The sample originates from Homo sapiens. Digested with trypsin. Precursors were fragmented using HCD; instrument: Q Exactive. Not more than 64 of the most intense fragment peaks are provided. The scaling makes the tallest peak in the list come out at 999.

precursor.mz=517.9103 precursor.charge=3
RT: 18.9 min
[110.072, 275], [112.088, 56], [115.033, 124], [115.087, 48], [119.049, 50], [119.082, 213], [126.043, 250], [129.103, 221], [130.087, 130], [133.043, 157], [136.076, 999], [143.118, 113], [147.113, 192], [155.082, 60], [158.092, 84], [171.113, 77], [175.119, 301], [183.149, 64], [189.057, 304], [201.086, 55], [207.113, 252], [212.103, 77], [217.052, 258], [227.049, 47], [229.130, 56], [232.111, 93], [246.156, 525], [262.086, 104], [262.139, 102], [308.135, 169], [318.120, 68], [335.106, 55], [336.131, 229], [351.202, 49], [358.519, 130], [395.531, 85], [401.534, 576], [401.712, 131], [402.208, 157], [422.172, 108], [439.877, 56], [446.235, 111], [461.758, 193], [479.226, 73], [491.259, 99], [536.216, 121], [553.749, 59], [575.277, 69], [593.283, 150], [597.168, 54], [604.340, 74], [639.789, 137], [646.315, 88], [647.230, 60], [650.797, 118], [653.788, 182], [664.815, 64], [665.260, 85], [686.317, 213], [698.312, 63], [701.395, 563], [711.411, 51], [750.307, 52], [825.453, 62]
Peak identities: {"175.119": "y1", "246.156": "y2", "446.235": "y4", "575.277": "y5", "646.315": "y6", "401.712": "y7^2+", "401.534": "y10^3+", "439.877": "y11^3+", "750.307": "b6", "553.749": "b9^2+", "653.788": "b11^2+", "158.092": "y1-17", "229.130": "y2-17", "593.283": "y10-17^2+", "650.797": "y11-17^2+", "686.317": "y12-17^2+", "207.113": "a2", "112.088": "immonium R-17", "136.076": "immonium Y"}
Rank 1: YADERDRAEAEAR (near certain)
Calculated monoisotopic mass: 1550.7073 Da; Explained intensity: 41%; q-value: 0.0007; Protein: Myosin-11 (MYH11, P35749); Residues: 1467-1479; Organism: Homo sapiens; Precursor neutral mass: 1550.709 Da